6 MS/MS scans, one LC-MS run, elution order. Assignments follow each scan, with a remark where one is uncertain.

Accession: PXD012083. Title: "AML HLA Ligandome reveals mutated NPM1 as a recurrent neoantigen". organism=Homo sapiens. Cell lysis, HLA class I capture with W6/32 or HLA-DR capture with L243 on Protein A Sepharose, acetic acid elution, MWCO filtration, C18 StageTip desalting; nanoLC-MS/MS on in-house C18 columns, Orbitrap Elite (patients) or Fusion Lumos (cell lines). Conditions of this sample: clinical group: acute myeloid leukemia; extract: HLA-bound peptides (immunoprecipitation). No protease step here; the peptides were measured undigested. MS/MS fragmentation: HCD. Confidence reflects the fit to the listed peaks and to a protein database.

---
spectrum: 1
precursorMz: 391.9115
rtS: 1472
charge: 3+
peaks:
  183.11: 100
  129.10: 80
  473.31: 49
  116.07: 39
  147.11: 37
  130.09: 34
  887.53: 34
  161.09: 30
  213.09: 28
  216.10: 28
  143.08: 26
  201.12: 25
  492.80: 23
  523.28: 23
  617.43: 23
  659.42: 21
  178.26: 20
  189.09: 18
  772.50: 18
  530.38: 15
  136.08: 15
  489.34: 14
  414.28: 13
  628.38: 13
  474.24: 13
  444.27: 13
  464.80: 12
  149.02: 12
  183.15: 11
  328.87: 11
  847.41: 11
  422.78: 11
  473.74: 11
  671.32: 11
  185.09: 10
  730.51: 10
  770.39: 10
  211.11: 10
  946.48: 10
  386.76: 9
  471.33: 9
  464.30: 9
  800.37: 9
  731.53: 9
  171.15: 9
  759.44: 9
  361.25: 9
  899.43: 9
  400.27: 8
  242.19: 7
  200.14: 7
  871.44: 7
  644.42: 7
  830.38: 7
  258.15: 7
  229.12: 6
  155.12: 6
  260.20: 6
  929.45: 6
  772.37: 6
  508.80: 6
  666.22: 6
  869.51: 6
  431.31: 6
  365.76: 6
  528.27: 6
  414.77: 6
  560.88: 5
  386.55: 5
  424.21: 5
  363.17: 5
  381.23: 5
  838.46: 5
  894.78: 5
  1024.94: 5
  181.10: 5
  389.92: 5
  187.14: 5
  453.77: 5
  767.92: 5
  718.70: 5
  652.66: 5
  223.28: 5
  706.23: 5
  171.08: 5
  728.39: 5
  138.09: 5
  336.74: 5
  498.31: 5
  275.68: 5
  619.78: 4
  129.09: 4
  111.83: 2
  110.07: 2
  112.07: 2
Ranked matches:
1. EVTNIKKTLK	secure
Monoisotopic mass: 1172.7129 Da
Explained intensity: 30%
Cleavages seen: 8 of 9
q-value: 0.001
Species: Homo sapiens
Precursor neutral mass: 1172.713 Da
Peak labels:
y1-H2O	129.10
y8++	473.31
y1	147.11
y1-NH3	130.09
a2	201.12
y5	617.43
y4	489.34
y7-NH3++	414.28
y8-NH3++	464.80
y7++	422.78
y6	730.51
b2-H2O	211.11
y4-H2O	471.33
y8-H2O++	464.30
y3	361.25
y2-H2O	242.19
b2	229.12
y2	260.20
y6++	365.76
Probable co-eluting peptide: STPDLEVRKK (3+), giving b2 189.09, y3 431.31, y4 530.38, y5 659.42, y6 772.50, y7 887.53

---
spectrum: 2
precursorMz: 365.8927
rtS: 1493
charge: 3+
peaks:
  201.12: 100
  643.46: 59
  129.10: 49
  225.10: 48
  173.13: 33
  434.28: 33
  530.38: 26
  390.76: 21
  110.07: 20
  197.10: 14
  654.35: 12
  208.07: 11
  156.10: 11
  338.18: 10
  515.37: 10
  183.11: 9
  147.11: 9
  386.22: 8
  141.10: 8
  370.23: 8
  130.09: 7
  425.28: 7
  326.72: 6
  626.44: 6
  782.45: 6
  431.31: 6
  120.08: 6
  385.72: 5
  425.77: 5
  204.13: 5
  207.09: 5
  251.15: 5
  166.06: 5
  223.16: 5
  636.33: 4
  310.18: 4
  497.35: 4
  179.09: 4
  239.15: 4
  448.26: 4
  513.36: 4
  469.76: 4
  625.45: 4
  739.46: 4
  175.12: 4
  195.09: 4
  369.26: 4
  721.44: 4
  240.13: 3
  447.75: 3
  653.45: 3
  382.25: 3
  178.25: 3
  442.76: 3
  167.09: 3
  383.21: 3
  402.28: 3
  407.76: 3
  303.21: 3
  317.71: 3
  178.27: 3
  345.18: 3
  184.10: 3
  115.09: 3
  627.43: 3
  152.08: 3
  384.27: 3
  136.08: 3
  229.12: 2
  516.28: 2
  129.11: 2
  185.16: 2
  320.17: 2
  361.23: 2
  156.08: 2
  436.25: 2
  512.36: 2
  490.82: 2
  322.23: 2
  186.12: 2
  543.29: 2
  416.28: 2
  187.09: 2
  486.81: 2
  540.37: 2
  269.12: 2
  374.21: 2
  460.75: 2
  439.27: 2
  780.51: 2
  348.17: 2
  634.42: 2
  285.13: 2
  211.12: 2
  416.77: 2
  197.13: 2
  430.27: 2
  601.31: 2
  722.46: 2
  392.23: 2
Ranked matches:
1. DISHLVRKK	secure
Monoisotopic mass: 1094.6560 Da
Explained intensity: 61%
Cleavages seen: 7 of 8
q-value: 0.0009
Species: Homo sapiens
Precursor neutral mass: 1094.656 Da
Peak labels:
a2	201.12
y5	643.46
y1-H2O	129.10
internal SH	225.10
y7++	434.28
y4	530.38
y6++	390.76
H immonium	110.07
internal SH-CO	197.10
internal ISH	338.18
y1	147.11
y1-NH3	130.09
y7-H2O++	425.28
y5-NH3	626.44
y3	431.31
y7-NH3++	425.77
internal SH-H2O	207.09
internal HL	251.15
internal HL-CO	223.16
internal LVRK	497.35
y4-NH3	513.36
internal LVR	369.26
y6-NH3++	382.25
internal VRK	384.27
b2	229.12
R immonium	129.11
internal ISH-H2O	320.17
y8++	490.82
y5++	322.23
y6	780.51

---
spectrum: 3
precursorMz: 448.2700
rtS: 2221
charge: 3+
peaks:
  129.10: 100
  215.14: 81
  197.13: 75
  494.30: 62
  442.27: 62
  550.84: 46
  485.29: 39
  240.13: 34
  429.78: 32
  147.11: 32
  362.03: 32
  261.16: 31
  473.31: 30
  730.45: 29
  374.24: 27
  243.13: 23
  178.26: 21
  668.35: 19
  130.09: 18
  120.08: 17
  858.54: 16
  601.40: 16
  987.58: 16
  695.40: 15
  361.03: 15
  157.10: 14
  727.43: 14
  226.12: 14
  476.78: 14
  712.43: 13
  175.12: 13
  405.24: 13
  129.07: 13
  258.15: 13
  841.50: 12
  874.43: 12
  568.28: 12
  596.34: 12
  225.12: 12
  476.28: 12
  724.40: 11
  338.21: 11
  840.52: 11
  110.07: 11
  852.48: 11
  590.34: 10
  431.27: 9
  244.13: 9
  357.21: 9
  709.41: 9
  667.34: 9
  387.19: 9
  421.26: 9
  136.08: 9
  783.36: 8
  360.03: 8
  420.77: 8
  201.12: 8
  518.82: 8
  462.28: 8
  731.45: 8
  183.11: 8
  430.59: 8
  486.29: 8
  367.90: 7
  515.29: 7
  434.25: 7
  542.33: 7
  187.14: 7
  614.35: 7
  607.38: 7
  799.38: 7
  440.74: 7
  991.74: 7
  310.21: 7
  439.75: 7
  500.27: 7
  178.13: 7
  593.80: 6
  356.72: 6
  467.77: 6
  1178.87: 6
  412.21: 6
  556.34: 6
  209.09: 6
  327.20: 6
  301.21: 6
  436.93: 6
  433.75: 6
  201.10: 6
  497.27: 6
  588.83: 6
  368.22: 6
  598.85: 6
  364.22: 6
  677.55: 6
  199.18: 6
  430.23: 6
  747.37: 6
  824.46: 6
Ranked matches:
1. ELIEKEKVLNK	secure
Monoisotopic mass: 1341.7868 Da
Explained intensity: 60%
Cleavages seen: 10 of 10
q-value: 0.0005
Species: Homo sapiens
Precursor neutral mass: 1341.788 Da
Peak labels:
y1-H2O	129.10
a2	215.14
y8++	494.30
precursor-H2O+++	442.27
y9++	550.84
b8++	485.29
internal EK-H2O	240.13
y7++	429.78
y1	147.11
y2	261.16
y4	473.31
y6	730.45
y3	374.24
b2	243.13
y1-NH3	130.09
y7	858.54
y5	601.40
y8	987.58
b8-NH3++	476.78
y6-H2O	712.43
internal EK	258.15
y7-NH3	841.50
b2-H2O	225.12
b8-H2O++	476.28
b6-H2O	724.40
b3-H2O	338.21
y7-H2O	840.52
b7-H2O	852.48
b10-NH3++	590.34
y2-NH3	244.13
y3-NH3	357.21
y7-NH3++	421.26
y7-H2O++	420.77
internal EKEK	515.29
y9-NH3++	542.33
y10++	607.38
internal IEKE	500.27
y6-H2O++	356.72
internal VLN	327.20
y5++	301.21
b10++	598.85

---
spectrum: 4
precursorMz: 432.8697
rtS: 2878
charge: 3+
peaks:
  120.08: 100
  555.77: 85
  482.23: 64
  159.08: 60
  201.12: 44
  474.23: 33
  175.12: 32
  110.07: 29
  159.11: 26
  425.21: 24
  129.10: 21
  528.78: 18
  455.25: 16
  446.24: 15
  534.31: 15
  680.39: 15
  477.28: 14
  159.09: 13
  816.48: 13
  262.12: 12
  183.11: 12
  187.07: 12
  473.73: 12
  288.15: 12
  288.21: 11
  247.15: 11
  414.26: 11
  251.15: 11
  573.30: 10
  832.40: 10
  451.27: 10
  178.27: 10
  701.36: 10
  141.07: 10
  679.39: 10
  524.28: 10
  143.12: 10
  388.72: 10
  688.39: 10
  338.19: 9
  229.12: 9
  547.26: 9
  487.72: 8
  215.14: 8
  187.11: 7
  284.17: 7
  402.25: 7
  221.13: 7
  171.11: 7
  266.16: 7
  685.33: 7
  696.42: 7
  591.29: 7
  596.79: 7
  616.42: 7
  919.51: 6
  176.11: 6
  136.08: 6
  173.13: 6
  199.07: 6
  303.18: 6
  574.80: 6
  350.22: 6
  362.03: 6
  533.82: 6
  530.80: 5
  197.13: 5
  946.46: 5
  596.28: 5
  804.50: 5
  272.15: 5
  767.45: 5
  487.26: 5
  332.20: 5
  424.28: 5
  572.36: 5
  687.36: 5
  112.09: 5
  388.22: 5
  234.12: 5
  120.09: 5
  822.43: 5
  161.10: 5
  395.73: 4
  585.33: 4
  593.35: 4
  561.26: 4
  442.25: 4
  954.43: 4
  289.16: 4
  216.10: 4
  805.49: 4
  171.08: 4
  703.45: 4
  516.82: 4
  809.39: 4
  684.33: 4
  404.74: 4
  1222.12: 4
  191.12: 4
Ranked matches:
1. DAFNMQMRQR	secure
Monoisotopic mass: 1295.5863 Da
Explained intensity: 38%
Cleavages seen: 6 of 9
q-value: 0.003
Species: Homo sapiens
Precursor neutral mass: 1295.587 Da
Peak labels:
F immonium	120.08
y8++	555.77
y7++	482.23
a2	159.08
y1	175.12
y6++	425.21
b2	187.07
y7-NH3++	473.73
y4-NH3	573.30
y6-NH3	832.40
y5-NH3	701.36
y8-NH3++	547.26
y9++	591.29
y2	303.18
R-NH3 immonium	112.09
y3-NH3	442.25

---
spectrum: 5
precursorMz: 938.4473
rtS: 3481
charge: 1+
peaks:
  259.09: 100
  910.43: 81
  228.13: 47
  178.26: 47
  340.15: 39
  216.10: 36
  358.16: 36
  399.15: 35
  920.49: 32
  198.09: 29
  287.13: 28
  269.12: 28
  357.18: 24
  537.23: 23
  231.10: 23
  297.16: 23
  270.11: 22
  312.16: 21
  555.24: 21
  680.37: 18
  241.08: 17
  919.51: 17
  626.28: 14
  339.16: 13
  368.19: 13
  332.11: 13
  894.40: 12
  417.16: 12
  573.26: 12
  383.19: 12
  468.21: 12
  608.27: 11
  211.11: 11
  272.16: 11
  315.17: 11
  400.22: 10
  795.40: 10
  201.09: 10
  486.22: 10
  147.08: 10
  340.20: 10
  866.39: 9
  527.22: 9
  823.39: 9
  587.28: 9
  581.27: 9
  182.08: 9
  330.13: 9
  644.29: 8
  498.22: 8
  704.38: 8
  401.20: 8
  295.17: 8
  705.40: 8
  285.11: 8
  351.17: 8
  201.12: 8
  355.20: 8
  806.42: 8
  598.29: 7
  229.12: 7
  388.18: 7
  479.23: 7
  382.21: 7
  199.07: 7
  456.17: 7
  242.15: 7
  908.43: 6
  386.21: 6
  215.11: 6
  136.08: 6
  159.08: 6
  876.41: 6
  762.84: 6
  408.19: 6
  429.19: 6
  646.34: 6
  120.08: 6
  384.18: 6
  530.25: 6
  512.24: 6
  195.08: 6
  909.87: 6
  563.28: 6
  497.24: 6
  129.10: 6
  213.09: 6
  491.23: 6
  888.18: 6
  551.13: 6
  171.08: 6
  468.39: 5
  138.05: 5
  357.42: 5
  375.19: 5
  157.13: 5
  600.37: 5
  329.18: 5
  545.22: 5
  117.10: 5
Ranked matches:
1. EEVQSALY	secure
Monoisotopic mass: 937.4393 Da
Explained intensity: 32%
Cleavages seen: 6 of 7
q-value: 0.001
Species: Homo sapiens
Precursor neutral mass: 937.440 Da
Peak labels:
b2	259.09
b3	358.16
internal QSA	287.13
internal QSA-H2O	269.12
internal EVQ	357.18
a2	231.10
internal VQS-H2O	297.16
b5-H2O	555.24
y6	680.37
b6-H2O	626.28
internal EVQ-H2O	339.16
b5	573.26
b4-H2O	468.21
internal SAL	272.16
internal VQS	315.17
internal QSAL	400.22
b4	486.22
y1	182.08
b6	644.29
y2	295.17
internal VQSA	386.21
Y immonium	136.08
y5-H2O	563.28

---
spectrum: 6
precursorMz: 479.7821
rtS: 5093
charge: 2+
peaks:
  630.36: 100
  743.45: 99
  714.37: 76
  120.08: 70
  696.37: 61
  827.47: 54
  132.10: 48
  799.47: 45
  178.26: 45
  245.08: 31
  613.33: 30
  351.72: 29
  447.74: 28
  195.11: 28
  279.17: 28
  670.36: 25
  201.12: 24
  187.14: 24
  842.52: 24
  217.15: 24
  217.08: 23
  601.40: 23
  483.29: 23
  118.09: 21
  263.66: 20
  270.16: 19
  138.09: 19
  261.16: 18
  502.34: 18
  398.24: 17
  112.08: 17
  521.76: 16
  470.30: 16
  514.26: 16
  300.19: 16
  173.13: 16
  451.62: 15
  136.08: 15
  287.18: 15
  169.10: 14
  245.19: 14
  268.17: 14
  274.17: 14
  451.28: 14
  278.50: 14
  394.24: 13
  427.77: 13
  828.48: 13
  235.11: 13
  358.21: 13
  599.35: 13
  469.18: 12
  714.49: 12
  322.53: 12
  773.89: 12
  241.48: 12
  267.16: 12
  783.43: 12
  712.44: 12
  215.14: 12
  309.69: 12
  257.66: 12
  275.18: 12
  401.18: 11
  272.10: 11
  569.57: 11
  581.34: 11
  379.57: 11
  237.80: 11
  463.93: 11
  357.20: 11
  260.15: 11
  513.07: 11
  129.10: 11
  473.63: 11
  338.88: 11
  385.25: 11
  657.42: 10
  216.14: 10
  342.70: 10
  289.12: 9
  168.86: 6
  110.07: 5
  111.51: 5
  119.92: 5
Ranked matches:
1. DERLVTLL	uncertain
2. DELRTVLL	outside chance
Different peptides fit this precursor.
Precursor neutral mass: 957.550 Da
Peak labels (first sequence):
b6	714.37
b6-H2O	696.37
b7	827.47
y1	132.10
a7	799.47
b2	245.08
b5	613.33
a2	217.08
b4	514.26
y2	245.19
y6	714.49
b3	401.18